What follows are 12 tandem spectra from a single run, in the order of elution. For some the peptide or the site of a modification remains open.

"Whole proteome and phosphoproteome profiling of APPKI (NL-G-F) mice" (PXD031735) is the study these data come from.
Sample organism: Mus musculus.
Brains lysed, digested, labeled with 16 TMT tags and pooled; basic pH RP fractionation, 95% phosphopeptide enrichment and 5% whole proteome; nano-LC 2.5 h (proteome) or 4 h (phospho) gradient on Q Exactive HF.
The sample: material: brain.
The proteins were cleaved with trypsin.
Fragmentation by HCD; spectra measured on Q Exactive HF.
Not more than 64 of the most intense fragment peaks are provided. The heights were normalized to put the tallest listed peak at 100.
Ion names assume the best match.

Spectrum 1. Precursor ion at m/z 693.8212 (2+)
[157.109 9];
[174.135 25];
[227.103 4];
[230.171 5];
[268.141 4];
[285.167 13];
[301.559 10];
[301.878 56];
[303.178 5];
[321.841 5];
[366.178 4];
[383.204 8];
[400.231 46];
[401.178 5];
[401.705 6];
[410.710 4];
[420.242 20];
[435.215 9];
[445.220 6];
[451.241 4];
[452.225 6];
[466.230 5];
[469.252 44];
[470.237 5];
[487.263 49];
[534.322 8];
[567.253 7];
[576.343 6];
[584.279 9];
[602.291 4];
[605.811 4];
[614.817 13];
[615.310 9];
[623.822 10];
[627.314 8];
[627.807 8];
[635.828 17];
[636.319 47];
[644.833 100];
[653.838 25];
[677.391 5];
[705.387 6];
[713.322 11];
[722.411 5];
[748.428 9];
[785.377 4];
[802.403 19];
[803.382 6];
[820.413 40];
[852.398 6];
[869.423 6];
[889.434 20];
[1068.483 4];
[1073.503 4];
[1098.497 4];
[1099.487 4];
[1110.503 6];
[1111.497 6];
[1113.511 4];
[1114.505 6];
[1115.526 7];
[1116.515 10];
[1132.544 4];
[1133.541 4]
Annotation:
303.178  y2
400.231  y3
157.109  y1-H2O
285.167  y2-H2O
383.204  y3-NH3
705.387  y6-H3PO4
Suggested sequence: (+304.21)-T(+79.97)PVS(+79.97)HPQR with an M+1 precursor (30%)

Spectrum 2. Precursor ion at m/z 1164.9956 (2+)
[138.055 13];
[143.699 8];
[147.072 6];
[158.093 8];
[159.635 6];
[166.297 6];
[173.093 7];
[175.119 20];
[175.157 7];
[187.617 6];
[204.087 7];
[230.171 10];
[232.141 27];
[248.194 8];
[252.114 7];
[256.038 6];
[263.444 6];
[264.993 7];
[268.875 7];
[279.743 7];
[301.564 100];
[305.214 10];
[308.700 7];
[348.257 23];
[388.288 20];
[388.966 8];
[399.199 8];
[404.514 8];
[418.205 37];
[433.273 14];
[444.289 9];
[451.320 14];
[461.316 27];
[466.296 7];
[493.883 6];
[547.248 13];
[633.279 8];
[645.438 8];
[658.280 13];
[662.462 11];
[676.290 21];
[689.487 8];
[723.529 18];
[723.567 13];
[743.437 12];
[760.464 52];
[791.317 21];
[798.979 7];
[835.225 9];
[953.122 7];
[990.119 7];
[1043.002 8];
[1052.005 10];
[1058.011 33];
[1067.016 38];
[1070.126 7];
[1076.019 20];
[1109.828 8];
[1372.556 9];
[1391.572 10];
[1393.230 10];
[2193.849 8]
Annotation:
175.119  y1
232.141  y2
418.205  y4
547.248  y5
676.290  y6
791.317  y7
461.316  b1
645.438  b3
760.464  b4
158.093  y1-NH3
658.280  y6-H2O
743.437  b4-NH3
305.214  whole tag
Suggested sequence: (+304.21)-RIADSS(+79.97)VQT(+79.97)DDEEGEGR with an M+1 precursor (35%); or (+304.21)-RIADS(+79.97)S(+79.97)VQTDDEEGEGR with an M+1 precursor (35%); or (+304.21)-RIADS(+79.97)SVQT(+79.97)DDEEGEGR with an M+1 precursor (30%)
The site of the modification is ambiguous.

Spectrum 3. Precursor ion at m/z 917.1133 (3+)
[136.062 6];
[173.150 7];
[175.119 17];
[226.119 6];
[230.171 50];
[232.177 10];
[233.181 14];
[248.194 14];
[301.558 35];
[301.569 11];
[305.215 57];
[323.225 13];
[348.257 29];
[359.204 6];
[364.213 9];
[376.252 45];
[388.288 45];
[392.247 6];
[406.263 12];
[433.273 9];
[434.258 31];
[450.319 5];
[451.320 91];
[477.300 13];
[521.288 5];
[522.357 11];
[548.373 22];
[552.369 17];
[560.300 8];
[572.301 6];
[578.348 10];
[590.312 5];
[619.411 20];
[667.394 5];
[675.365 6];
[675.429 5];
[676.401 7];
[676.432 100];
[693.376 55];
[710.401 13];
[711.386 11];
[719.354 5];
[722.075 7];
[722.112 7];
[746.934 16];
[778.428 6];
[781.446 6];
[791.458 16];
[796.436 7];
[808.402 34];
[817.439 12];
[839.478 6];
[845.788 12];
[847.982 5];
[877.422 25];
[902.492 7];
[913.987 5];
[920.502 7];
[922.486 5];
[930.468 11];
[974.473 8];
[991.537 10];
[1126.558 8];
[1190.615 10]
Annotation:
451.320  y1
522.357  y2
619.411  y3
676.432  y4
791.458  y5
920.502  y6
991.537  y7
376.252  b1
477.300  b2
578.348  b3
693.376  b4
808.402  b5
902.492  y6-H2O
746.934  y9-H2O²⁺
922.486  y12-H3PO4²⁺
675.365  b4-H2O
877.422  b6-H3PO4
974.473  b7-H3PO4
348.257  a1
226.119  int. GPA
305.215  whole tag
Suggested sequence: (+304.21)-ATTDN(+0.98)S(+79.97)PS(+79.97)SK(+304.21)AEDGPAK(+304.21) (90%)
Formula: C91[13C]21H186N22[15N]6O46P2
Error: +3.7 ppm
Explained intensity: 53%

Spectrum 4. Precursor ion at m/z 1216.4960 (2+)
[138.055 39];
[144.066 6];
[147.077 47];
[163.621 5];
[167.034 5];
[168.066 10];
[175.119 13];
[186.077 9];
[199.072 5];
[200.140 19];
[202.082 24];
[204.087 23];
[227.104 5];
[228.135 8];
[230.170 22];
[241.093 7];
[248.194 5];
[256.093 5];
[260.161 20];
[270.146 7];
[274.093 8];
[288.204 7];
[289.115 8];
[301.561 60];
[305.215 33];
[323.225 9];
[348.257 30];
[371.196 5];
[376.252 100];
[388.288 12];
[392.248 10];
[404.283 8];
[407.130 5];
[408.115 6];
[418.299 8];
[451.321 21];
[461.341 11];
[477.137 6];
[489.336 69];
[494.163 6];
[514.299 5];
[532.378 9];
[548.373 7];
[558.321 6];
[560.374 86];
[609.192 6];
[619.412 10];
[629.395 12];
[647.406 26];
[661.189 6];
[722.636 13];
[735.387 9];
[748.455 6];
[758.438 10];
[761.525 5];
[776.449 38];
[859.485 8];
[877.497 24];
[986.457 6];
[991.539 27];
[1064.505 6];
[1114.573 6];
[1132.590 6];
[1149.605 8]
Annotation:
147.077  y1
260.161  y2
376.252  b1
489.336  b2
560.374  b3
647.406  b4
776.449  b5
877.497  b6
991.539  b7
1149.605  b9
629.395  b4-H2O
758.438  b5-H2O
859.485  b6-H2O
1132.590  b9-NH3
348.257  a1
461.341  a2
532.378  a3
619.412  a4
748.455  a5
200.140  int. NI-CO
202.082  int. NS
228.135  int. NI
289.115  int. NSS
305.215  whole tag
Suggested sequence: (+304.21)-ALASETNGTDS(+79.97)N(+0.98)GS(+79.97)NSSNIQ (60%); or (+304.21)-ALASETNGTDS(+79.97)NGS(+79.97)N(+0.98)SSNIQ (15%); or (+304.21)-ALASETNGTDS(+79.97)NGS(+79.97)NSSN(+0.98)IQ (5%)

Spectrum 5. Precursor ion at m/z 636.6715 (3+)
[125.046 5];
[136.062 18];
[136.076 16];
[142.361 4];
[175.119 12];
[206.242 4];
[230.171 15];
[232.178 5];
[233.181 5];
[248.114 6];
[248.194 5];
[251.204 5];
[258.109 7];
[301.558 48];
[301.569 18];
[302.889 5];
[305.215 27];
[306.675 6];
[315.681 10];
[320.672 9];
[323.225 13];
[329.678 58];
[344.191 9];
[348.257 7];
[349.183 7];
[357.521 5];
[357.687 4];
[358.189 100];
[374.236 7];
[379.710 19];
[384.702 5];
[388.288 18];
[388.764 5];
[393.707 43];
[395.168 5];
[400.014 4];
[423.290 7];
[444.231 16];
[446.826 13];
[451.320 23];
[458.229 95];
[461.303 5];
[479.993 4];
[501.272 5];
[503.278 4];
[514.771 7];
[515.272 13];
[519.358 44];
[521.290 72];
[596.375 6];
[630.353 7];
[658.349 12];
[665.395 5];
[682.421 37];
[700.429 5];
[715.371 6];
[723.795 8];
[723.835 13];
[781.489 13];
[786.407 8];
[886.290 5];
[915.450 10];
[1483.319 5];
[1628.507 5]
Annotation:
521.290  b2
658.349  b3
329.678  b3²⁺
715.371  b4
358.189  b4²⁺
786.407  b5
393.707  b5²⁺
915.450  b6
458.229  b6²⁺
514.771  b7²⁺
503.278  b2-H2O
320.672  b3-H2O²⁺
349.183  b4-H2O²⁺
384.702  b5-H2O²⁺
630.353  a3
258.109  int. GAE
395.168  int. HGAE
136.076  immonium Y
305.215  whole tag
Suggested sequence: (+304.21)-TDHGAEIVY(+79.97)K(+304.21)S (75%)

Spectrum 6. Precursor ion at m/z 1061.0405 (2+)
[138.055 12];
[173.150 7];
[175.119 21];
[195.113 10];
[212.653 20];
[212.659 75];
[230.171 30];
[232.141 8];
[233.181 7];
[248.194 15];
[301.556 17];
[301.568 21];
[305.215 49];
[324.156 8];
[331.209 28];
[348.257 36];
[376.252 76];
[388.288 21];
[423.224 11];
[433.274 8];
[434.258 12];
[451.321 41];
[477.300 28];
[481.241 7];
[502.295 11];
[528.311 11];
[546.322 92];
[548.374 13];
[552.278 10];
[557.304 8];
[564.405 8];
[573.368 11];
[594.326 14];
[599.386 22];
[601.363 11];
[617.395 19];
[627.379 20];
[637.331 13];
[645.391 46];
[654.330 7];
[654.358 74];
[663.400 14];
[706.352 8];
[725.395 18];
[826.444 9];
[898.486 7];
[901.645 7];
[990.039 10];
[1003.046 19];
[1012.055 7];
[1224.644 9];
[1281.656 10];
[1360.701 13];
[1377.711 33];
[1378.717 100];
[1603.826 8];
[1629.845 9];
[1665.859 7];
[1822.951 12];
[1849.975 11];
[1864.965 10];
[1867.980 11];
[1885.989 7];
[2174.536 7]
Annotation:
175.119  y1
232.141  y2
331.209  y3
557.304  y5
654.358  y6
725.395  y7
826.444  y8
1377.711  y14
376.252  b1
477.300  b2
637.331  y6-NH3
546.322  b3-H3PO4
645.391  b4-H3PO4
348.257  a1
324.156  int. PPE
423.224  int. PPEV
481.241  int. PGPTQ
552.278  int. PGPTQA
305.215  whole tag
1378.717  y14 iso1
Suggested sequence: (+304.21)-ATS(+79.97)VPGPTQATAPPEVGR with an M+1 precursor (95%)
Formula: C82[13C]7H148N23[15N]2O32P
Explained intensity: 52%
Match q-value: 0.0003

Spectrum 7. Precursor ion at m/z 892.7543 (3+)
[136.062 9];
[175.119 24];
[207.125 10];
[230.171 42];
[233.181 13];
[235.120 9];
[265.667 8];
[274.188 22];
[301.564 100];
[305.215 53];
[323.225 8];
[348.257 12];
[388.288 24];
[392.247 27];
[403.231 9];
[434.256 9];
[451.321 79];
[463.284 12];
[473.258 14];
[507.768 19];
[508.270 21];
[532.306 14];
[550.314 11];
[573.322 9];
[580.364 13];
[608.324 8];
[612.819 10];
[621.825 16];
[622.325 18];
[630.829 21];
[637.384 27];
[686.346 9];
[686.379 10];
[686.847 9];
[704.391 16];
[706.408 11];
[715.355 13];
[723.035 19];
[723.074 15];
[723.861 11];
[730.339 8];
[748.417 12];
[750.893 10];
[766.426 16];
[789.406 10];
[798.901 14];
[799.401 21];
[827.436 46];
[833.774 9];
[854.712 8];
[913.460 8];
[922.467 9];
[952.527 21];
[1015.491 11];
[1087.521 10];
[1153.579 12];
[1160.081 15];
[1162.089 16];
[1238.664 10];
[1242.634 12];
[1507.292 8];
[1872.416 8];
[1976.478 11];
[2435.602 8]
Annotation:
451.321  y1
580.364  y2
637.384  y3
766.426  y4
392.247  b1
463.284  b2
748.417  y4-H2O
532.306  b3-H3PO4
789.406  b5-H3PO4
473.258  b6-H3PO4²⁺
630.829  b9-H3PO4²⁺
723.861  b11-H3PO4²⁺
305.215  whole tag
Suggested sequence: (+304.21)-SAS(+79.97)QERSLDEGVS(+79.97)VEGEK(+304.21) with an M+1 precursor (90%); or (+304.21)-SASQERS(+79.97)LDEGVS(+79.97)VEGEK(+304.21) with an M+1 precursor (5%)
The site of the modification is ambiguous.
Formula: C92[13C]14H179N25[15N]4O46P2
Explained intensity: 28%

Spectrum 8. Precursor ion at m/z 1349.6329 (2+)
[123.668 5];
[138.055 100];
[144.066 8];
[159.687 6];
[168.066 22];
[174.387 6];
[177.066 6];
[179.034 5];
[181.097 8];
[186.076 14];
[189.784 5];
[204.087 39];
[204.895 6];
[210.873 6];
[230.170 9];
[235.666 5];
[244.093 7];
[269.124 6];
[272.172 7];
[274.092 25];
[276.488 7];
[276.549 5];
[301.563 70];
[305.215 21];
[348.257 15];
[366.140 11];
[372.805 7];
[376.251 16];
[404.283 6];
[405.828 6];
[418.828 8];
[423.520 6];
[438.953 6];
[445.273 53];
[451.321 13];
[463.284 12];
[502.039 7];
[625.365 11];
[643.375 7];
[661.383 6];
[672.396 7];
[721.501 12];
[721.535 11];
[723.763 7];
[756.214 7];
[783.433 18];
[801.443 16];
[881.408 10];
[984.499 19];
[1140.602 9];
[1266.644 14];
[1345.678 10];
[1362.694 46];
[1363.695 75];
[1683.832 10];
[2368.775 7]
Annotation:
984.499  y11
1362.694  y15
376.251  b1
463.284  b2
661.383  b4
1345.678  y15-NH3
445.273  b2-H2O
643.375  b4-H2O
801.443  b6-H3PO4
881.408  b6-H2O
348.257  a1
269.124  int. PGGG
305.215  whole tag
1363.695  y15 iso1
Suggested sequence: (+304.21)-ASPTGT(+79.97)PGTT(+79.97)PPPSPGGGVGGAAWR with an M+1 precursor (60%); or (+304.21)-AS(+79.97)PTGTPGTT(+79.97)PPPSPGGGVGGAAWR with an M+1 precursor (10%); or (+304.21)-ASPTGT(+79.97)PGT(+79.97)TPPPSPGGGVGGAAWR with an M+1 precursor (10%); or (+304.21)-ASPT(+79.97)GTPGTT(+79.97)PPPSPGGGVGGAAWR with an M+1 precursor (5%)
The site of the modification is ambiguous.

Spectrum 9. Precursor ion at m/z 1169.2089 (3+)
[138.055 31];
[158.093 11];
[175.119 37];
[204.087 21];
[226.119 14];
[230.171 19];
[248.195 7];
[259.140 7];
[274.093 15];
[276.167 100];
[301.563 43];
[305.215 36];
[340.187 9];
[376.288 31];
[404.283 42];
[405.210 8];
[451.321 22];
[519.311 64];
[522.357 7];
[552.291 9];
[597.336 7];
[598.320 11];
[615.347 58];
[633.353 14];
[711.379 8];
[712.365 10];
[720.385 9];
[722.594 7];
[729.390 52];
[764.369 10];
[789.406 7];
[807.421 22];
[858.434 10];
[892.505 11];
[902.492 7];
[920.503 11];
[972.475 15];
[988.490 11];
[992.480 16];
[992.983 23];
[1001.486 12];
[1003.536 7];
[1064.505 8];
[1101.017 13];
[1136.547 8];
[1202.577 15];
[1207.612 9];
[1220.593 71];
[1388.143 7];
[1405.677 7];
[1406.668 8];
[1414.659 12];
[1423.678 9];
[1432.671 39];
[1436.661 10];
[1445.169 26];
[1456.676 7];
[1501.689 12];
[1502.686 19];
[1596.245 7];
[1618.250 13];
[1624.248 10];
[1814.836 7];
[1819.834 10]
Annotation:
175.119  y1
276.167  y2
405.210  y3
615.347  y5
729.390  y6
858.434  y7
972.475  y8
1220.593  y10
1432.671  y12
404.283  b1
519.311  b2
633.353  b3
720.385  b4
807.421  b5
920.503  b6
1207.612  b9
1423.678  b11
158.093  y1-NH3
259.140  y2-NH3
597.336  y5-H2O
598.320  y5-NH3
711.379  y6-H2O
712.365  y6-NH3
1202.577  y10-H2O
1414.659  y12-H2O
1501.689  y13-H3PO4
992.480  y17-H3PO4²⁺
789.406  b5-H2O
902.492  b6-H2O
1003.536  b7-H2O
1405.677  b11-H2O
1406.668  b11-NH3
1445.169  b24-H3PO4²⁺
376.288  a1
892.505  a6
226.119  int. PQ
340.187  int. PLE
305.215  whole tag
992.983  y17-H3PO4²⁺ iso1
1502.686  y13-H3PO4 iso1
Suggested sequence: (+304.21)-VDNSSLTGESEPQTRS(+79.97)PDFTNENPLETR with an M+1 precursor (95%)
Formula: C136[13C]7H228N39[15N]2O59P
Explained intensity: 74%

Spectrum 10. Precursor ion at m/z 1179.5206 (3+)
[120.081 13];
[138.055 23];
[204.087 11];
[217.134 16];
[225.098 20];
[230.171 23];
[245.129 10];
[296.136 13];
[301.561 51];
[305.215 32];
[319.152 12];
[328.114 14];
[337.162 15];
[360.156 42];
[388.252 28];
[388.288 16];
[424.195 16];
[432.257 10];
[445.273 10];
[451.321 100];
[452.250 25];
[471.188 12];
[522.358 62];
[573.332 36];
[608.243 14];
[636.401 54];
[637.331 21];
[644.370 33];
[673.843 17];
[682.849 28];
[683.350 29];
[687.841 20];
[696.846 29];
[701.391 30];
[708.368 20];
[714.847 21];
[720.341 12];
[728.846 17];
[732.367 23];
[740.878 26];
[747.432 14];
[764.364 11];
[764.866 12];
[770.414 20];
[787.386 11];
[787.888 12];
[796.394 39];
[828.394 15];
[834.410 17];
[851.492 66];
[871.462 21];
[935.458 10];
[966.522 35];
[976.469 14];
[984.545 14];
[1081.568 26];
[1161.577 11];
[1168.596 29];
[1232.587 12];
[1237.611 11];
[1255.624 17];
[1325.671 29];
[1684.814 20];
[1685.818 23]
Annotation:
451.321  y1
522.358  y2
636.401  y3
851.492  y5
966.522  y6
1325.671  y9
1684.814  y12
452.250  b1
637.331  b3
708.368  b4
747.432  y4-NH3
1161.577  y8-NH3
445.273  b2-CH4SO
573.332  b3-CH4SO
644.370  b4-CH4SO
701.391  b5-CH4SO
834.410  b6-H2O
935.458  b7-H3PO4
296.136  int. SHA
328.114  int. PDD
337.162  int. HAQ
360.156  int. PFD
424.195  int. SHAQ
120.081  immonium F
305.215  whole tag
1685.818  y12 iso1
Suggested sequence: (+304.21)-M(+15.99)GQAGST(+79.97)IS(+79.97)N(+0.98)SHAQPFDFPDDSQNAK(+304.21) with an M+1 precursor (30%); or (+304.21)-M(+15.99)GQAGS(+79.97)TISNS(+79.97)HAQPFDFPDDSQNAK(+304.21) with an M+2 precursor (20%); or (+304.21)-M(+15.99)GQAGS(+79.97)TIS(+79.97)NSHAQPFDFPDDSQNAK(+304.21) with an M+2 precursor (20%); or (+304.21)-M(+15.99)GQAGST(+79.97)IS(+79.97)NSHAQ(+0.98)PFDFPDDSQNAK(+304.21) with an M+1 precursor (5%)

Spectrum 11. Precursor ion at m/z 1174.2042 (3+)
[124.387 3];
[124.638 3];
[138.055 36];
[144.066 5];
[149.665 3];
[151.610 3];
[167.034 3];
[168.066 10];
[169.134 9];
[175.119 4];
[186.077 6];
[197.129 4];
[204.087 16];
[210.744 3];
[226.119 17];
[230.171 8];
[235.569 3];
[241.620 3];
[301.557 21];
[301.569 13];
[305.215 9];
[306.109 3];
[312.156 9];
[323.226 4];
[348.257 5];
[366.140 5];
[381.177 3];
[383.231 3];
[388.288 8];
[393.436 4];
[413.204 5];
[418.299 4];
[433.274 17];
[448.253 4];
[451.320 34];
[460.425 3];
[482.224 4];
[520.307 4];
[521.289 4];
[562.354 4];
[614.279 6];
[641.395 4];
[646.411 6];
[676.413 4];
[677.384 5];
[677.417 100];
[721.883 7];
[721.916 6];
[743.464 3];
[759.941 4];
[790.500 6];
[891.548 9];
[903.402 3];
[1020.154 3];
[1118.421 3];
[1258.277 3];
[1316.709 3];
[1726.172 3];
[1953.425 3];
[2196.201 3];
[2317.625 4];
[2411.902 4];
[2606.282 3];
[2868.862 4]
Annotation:
451.320  y1
677.417  y3
790.500  y4
891.548  y5
433.274  b1
520.307  b2
562.354  y2-H2O
312.156  int. PVD
413.204  int. PVDT
305.215  whole tag
Suggested sequence: (+304.21)-QSSM(+15.99)DS(+79.97)EGNFNPQPVDTS(+79.97)NITIPEK(+304.21) with an M+1 precursor (15%); or (+304.21)-QSS(+79.97)M(+15.99)DS(+79.97)EGNFNPQPVDTSNITIPEK(+304.21) with an M+1 precursor (15%); or (+304.21)-QSS(+79.97)M(+15.99)DSEGNFNPQPVDTS(+79.97)NITIPEK(+304.21) with an M+1 precursor (15%); or (+304.21)-QSSM(+15.99)DS(+79.97)EGNFNPQPVDT(+79.97)SNITIPEK(+304.21) with an M+1 precursor (15%)
The site of the modification is ambiguous.

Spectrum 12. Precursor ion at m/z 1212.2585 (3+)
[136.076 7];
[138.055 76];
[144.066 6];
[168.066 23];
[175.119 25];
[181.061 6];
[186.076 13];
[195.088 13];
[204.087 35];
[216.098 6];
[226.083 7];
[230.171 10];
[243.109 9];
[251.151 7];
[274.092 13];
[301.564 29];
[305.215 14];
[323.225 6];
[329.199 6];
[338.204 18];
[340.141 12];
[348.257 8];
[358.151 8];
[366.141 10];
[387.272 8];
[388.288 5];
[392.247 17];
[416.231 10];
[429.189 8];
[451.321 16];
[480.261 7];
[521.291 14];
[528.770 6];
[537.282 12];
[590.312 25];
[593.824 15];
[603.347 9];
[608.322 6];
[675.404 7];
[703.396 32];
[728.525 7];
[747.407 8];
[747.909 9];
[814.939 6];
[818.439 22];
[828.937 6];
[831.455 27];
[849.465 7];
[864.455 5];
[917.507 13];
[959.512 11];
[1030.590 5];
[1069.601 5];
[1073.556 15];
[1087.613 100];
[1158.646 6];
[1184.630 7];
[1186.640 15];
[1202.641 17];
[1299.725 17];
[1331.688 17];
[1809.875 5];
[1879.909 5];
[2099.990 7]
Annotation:
175.119  y1
387.272  y3
603.347  y5
818.439  y7
917.507  y8
1030.590  y9
1087.613  y10
392.247  b1
521.291  b2
1069.601  y10-H2O
1184.630  y11-NH3
590.312  b3-H3PO4
703.396  b4-H3PO4
831.455  b5-H3PO4
959.512  b6-H3PO4
1073.556  b7-H3PO4
1186.640  b8-H3PO4
1299.725  b9-H3PO4
747.407  b11-H3PO4²⁺
828.937  b12-H3PO4²⁺
864.455  b13-H3PO4²⁺
195.088  int. HG
216.098  int. SQ
243.109  int. QN
251.151  int. LH
358.151  int. HGY
429.189  int. HGYA
136.076  immonium Y
305.215  whole tag
747.909  b11-H3PO4²⁺ iso1
Suggested sequence: (+304.21)-SES(+79.97)LQQNLLHGYAFSQDENGIVSQSEVIR with an M+2 precursor (99%)
Formula: C147[13C]7H244N41[15N]2O56P
Explained intensity: 51%